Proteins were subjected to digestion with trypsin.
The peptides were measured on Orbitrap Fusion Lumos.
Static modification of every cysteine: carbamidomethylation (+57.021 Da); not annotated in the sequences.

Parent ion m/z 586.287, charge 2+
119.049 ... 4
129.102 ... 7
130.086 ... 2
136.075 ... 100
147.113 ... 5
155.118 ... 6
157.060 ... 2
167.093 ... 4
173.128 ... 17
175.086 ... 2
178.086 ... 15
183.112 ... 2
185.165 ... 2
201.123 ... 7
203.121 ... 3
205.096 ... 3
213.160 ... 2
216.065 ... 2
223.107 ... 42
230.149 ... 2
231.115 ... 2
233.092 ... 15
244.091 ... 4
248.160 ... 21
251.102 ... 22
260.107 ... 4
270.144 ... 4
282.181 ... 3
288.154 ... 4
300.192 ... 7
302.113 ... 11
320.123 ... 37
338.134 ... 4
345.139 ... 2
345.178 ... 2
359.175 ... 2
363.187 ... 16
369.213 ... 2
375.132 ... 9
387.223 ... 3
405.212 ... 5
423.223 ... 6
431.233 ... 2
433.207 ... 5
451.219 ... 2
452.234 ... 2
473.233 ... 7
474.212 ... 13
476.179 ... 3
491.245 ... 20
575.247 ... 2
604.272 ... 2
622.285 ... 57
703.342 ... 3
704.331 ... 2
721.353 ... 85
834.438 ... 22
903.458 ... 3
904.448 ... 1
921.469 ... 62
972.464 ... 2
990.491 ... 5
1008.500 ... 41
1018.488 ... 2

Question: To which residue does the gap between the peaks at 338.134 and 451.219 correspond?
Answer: The gap comes to 113.085. The residue that fits is leucine or isoleucine (L/I), residue mass 113.084.

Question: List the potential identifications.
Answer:
1) YSSIVMQDTK (confidence 0.99)

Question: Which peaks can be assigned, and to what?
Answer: y1-H2O 129.10; y1-NH3 130.09; Imm-Y 136.08; y1 147.11; int(SI-CO) 173.13; int(SI-H2O) 183.11; int(IV-CO) 185.17; int(SI) 201.12; int(VM-CO) 203.12; int(IV) 213.16; a2 223.11; y2-H2O 230.15; int(VM) 231.12; b2-H2O 233.09; int(QD) 244.09; y2 248.16; b2 251.10; int(MQ) 260.11; int(SSI-H2O) 270.14; int(SIV-H2O) 282.18; int(SSI) 288.15; int(SIV) 300.19; b3-H2O 320.12; b3 338.13; int(QDT) 345.14; y3-H2O 345.18; int(VMQ) 359.18; y3 363.19; int(MQD) 375.13; int(SSIV) 387.22; a4 423.22; int(SIVM) 431.23; b4-H2O 433.21; b4 451.22; y8-H2O²⁺ 452.23; y4-H2O 473.23; int(MQDT) 476.18; y4 491.25; y5-H2O 604.27; y5 622.29; y6-H2O 703.34; y6-NH3 704.33; y6 721.35; y7 834.44; y8-H2O 903.46; y8-NH3 904.45; y8 921.47; y9-H2O 990.49; y9 1008.50

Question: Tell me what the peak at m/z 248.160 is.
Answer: m/z 248.160 represents y2, namely the last 2 residues (TK), charge 1+.

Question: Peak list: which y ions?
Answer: y1, y2, y3, y4, y5, y6, y7, y8 and y9.